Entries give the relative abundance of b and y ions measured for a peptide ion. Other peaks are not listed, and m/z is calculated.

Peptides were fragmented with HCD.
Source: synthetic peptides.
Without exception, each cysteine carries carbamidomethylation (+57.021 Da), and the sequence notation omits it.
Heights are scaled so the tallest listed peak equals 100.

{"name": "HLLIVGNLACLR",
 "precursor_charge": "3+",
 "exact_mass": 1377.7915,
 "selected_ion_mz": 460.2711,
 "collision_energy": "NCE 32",
 "msms": [[175.119, 16, "y_1"], [224.620, 2, "y_3²⁺"], [251.150, 31, "b_2"], [260.139, 1, "y_4²⁺"], [288.203, 10, "y_2"], [288.697, 3, "b_5²⁺"], [317.208, 2, "b_6²⁺"], [364.234, 34, "b_3"], [430.771, 2, "b_8²⁺"], [448.234, 66, "y_3"], [477.318, 59, "b_4"], [519.271, 100, "y_4"], [576.387, 23, "b_5"], [632.355, 22, "y_5"], [633.408, 15, "b_6"], [746.398, 7, "y_6"], [747.451, 33, "b_7"], [803.419, 15, "y_7"], [860.535, 2, "b_8"], [902.488, 1, "y_8"]]}

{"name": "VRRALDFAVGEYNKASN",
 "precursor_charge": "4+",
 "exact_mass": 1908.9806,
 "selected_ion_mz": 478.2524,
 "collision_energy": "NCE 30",
 "msms": [[133.061, 15, "y_1"], [220.093, 2, "y_2"], [348.669, 3, "y_6²⁺"], [356.217, 41, "b_6²⁺"], [419.225, 9, "y_4"], [429.751, 22, "b_7²⁺"], [465.269, 100, "b_8²⁺"], [514.804, 35, "b_9²⁺"], [533.268, 16, "y_5"], [543.314, 62, "b_10²⁺"], [564.306, 5, "b_15³⁺"], [593.316, 5, "b_16³⁺"], [607.836, 70, "b_11²⁺"], [689.367, 7, "b_12²⁺"], [696.331, 10, "y_6"], [711.426, 2, "b_6"], [746.389, 5, "b_13²⁺"], [882.395, 3, "y_8"], [929.532, 1, "b_8"]]}

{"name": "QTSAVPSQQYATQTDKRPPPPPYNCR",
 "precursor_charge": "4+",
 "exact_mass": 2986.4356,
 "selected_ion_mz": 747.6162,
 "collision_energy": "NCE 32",
 "msms": [[175.119, 3, "y_1"], [230.114, 10, "b_2"], [388.183, 4, "b_4"], [403.684, 3, "y_6²⁺"], [452.211, 3, "y_7²⁺"], [487.251, 6, "b_5"], [549.263, 8, "y_9²⁺"], [609.637, 4, "y_15³⁺"], [627.314, 4, "y_10²⁺"], [633.316, 3, "y_16³⁺"], [687.671, 4, "y_17³⁺"], [691.362, 59, "y_11²⁺"], [709.309, 8, "y_5"], [730.357, 7, "y_18³⁺"], [748.875, 7, "y_12²⁺"], [773.043, 4, "y_19³⁺"], [799.394, 15, "b_8"], [802.054, 8, "y_20³⁺"], [806.361, 6, "y_6"], [834.405, 100, "y_21³⁺"], [863.428, 14, "y_14²⁺"], [867.427, 6, "y_22³⁺"], [903.414, 4, "y_7"], [913.952, 37, "y_15²⁺"], [927.453, 1, "b_9"], [949.471, 48, "y_16²⁺"], [1000.467, 3, "y_8"], [1031.002, 39, "y_17²⁺"], [1095.031, 18, "y_18²⁺"], [1097.520, 15, "y_9"], [1159.061, 4, "y_19²⁺"], [1202.577, 8, "y_20²⁺"], [1251.103, 13, "y_21²⁺"]]}

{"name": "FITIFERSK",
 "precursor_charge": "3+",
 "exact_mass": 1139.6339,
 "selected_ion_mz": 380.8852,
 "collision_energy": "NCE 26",
 "msms": [[261.160, 7, "b_2"], [333.682, 10, "y_5²⁺"], [362.207, 2, "b_3"], [390.224, 11, "y_6²⁺"], [440.748, 44, "y_7²⁺"], [497.290, 12, "y_8²⁺"], [519.289, 12, "y_4"], [666.357, 100, "y_5"], [779.441, 11, "y_6"], [880.489, 5, "y_7"]]}

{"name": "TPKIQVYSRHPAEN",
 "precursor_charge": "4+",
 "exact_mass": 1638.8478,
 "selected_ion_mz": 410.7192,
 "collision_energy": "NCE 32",
 "msms": [[133.061, 100, "y_1"], [199.108, 10, "b_2"], [262.103, 11, "y_2"], [284.676, 4, "b_5²⁺"], [327.203, 11, "b_3"], [333.140, 4, "y_3"], [404.228, 17, "b_10³⁺"], [405.696, 1, "y_7²⁺"], [430.193, 23, "y_4"], [436.579, 8, "b_11³⁺"], [440.287, 10, "b_4"], [460.258, 9, "b_12³⁺"], [481.256, 1, "y_12³⁺"], [487.228, 3, "y_8²⁺"], [503.272, 3, "b_13³⁺"], [513.607, 8, "y_13³⁺"], [536.762, 4, "y_9²⁺"], [537.309, 23, "b_9²⁺"], [567.252, 1, "y_5"], [568.345, 14, "b_5"], [600.791, 4, "y_10²⁺"], [605.838, 66, "b_10²⁺"], [654.365, 2, "b_11²⁺"], [657.333, 11, "y_11²⁺"], [667.414, 7, "b_6"], [689.883, 6, "b_12²⁺"], [721.381, 6, "y_12²⁺"], [723.353, 2, "y_6"], [810.385, 7, "y_7"], [1072.517, 4, "y_9"], [1200.576, 2, "y_10"]]}

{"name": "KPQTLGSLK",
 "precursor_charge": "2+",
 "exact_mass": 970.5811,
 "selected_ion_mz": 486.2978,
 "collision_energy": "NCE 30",
 "msms": [[147.113, 88, "y_1"], [226.155, 18, "b_2"], [260.197, 14, "y_2"], [347.229, 5, "y_3"], [354.214, 8, "b_3"], [373.724, 2, "y_7²⁺"], [404.250, 16, "y_4"], [413.245, 7, "b_8²⁺"], [422.250, 63, "y_8²⁺"], [517.334, 7, "y_5"], [568.345, 2, "b_5"], [618.382, 26, "y_6"], [625.367, 3, "b_6"], [712.399, 44, "b_7"], [746.441, 22, "y_7"], [825.483, 53, "b_8"], [843.493, 100, "y_8"]]}

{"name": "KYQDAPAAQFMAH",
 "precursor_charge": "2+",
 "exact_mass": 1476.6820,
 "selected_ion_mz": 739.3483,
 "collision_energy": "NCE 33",
 "msms": [[156.077, 100, "y_1"], [227.114, 29, "y_2"], [292.166, 6, "b_2"], [358.154, 10, "y_3"], [387.693, 1, "b_7²⁺"], [420.224, 8, "b_3"], [423.211, 4, "b_8²⁺"], [436.708, 3, "y_8²⁺"], [472.226, 2, "y_9²⁺"], [505.223, 12, "y_4"], [535.251, 7, "b_4"], [560.775, 2, "b_10²⁺"], [606.288, 9, "b_5"], [633.281, 3, "y_5"], [704.318, 6, "y_6"], [774.378, 6, "b_7"], [775.356, 3, "y_7"], [845.415, 7, "b_8"], [872.408, 22, "y_8"], [943.445, 8, "y_9"], [973.474, 9, "b_9"], [1058.472, 6, "y_10"], [1120.542, 4, "b_10"], [1251.583, 2, "b_11"], [1322.620, 3, "b_12"], [1349.594, 2, "y_12"]]}

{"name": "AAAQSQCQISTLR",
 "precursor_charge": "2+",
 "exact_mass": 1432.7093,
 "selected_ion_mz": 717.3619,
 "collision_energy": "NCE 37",
 "msms": [[143.081, 46, "b_2"], [175.119, 30, "y_1"], [214.119, 17, "b_3"], [288.203, 7, "y_2"], [342.177, 5, "b_4"], [389.251, 12, "y_3"], [429.209, 4, "b_5"], [476.283, 53, "y_4"], [589.367, 23, "y_5"], [717.425, 27, "y_6"], [877.456, 58, "y_7"], [1005.515, 34, "y_8"], [1092.547, 100, "y_9"], [1220.605, 15, "y_10"], [1291.642, 9, "y_11"]]}

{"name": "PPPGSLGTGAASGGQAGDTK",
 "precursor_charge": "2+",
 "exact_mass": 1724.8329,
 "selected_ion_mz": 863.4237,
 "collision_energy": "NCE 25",
 "msms": [[147.113, 1, "y_1"], [195.113, 6, "b_2"], [248.160, 33, "y_2"], [349.187, 1, "b_4"], [363.187, 1, "y_3"], [420.209, 5, "y_4"], [436.219, 2, "b_5"], [491.246, 4, "y_5"], [549.303, 3, "b_6"], [676.326, 1, "y_7"], [733.348, 2, "y_8"], [766.371, 47, "y_18²⁺"], [814.897, 100, "y_19²⁺"], [820.380, 4, "y_9"], [891.417, 2, "y_10"], [906.468, 4, "b_11"], [993.500, 2, "b_12"], [1019.475, 5, "y_12"], [1120.523, 2, "y_13"], [1177.544, 6, "y_14"], [1306.639, 2, "b_16"], [1478.687, 29, "b_18"], [1531.735, 20, "y_18"]]}

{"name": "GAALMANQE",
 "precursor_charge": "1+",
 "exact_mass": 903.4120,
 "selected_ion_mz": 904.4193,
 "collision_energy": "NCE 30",
 "msms": [[200.103, 99, "b_3"], [276.119, 55, "y_2"], [313.187, 100, "b_4"], [390.162, 41, "y_3"], [444.228, 47, "b_5"], [461.199, 18, "y_4"], [515.265, 32, "b_6"], [592.240, 18, "y_5"], [629.308, 13, "b_7"], [705.324, 10, "y_6"], [757.366, 20, "b_8"]]}

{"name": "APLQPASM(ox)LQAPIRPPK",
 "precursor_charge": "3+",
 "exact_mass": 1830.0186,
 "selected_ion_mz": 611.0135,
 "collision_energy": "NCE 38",
 "msms": [[147.113, 2, "y_1"], [169.097, 27, "b_2"], [244.166, 7, "y_2"], [282.181, 10, "b_3"], [341.218, 25, "y_3"], [354.232, 16, "y_6²⁺"], [389.750, 2, "y_7²⁺"], [410.240, 20, "b_4"], [497.319, 12, "y_4"], [507.293, 5, "b_5"], [578.330, 7, "b_6"], [610.404, 11, "y_5"], [665.362, 6, "b_7"], [707.456, 100, "y_6"], [711.400, 6, "y_13²⁺"], [778.493, 59, "y_7"], [812.397, 21, "b_8"], [906.552, 25, "y_8"], [925.481, 5, "b_9"], [1019.636, 10, "y_9"], [1253.703, 2, "y_11"], [1421.793, 1, "y_13"]]}